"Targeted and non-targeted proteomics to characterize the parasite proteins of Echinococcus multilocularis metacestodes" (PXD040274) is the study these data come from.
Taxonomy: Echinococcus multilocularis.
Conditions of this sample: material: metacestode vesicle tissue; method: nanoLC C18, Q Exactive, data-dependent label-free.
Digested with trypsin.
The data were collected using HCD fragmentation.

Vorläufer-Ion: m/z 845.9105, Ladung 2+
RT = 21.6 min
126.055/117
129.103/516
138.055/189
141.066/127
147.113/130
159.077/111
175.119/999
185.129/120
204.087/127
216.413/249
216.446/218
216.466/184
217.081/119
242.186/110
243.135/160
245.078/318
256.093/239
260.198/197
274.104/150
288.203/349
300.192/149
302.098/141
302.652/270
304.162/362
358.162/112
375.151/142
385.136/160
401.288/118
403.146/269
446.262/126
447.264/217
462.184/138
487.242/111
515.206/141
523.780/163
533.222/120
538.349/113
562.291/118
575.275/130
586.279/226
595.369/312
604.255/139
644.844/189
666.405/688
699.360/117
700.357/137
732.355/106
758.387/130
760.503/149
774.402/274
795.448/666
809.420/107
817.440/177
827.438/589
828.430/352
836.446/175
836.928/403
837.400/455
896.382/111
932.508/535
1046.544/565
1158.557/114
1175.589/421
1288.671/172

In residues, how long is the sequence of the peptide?
15 residues in total.

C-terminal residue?
It is arginine (R).

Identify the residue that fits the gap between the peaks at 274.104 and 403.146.
The two peaks differ by 129.042; this matches glutamate (E), residue mass 129.043.

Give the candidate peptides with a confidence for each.
GTDELENHEAGHLLR, 99%

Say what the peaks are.
b2-18: 141.066
b2: 159.077
y1: 175.119
int TD: 217.081
int EL: 243.135
int DE: 245.078
b3-18: 256.093
b3: 274.104
y2: 288.203
int DEL: 358.162
a4: 375.151
b4-18: 385.136
y3: 401.288
b4: 403.146
y9^2: 523.780
y4: 538.349
y5: 595.369
y11^2: 644.844
y6: 666.405
y12-18^2: 700.357
y7: 795.448
precursor-17^2: 837.400
b8: 896.382
y8: 932.508
y9: 1046.544
y10-17: 1158.557
y10: 1175.589
y11: 1288.671

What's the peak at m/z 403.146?
Assignment for m/z 403.146: b4, i.e. the first 4 residues (GTDE), charge 1+.

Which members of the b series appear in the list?
b2, b3, b4 and b8.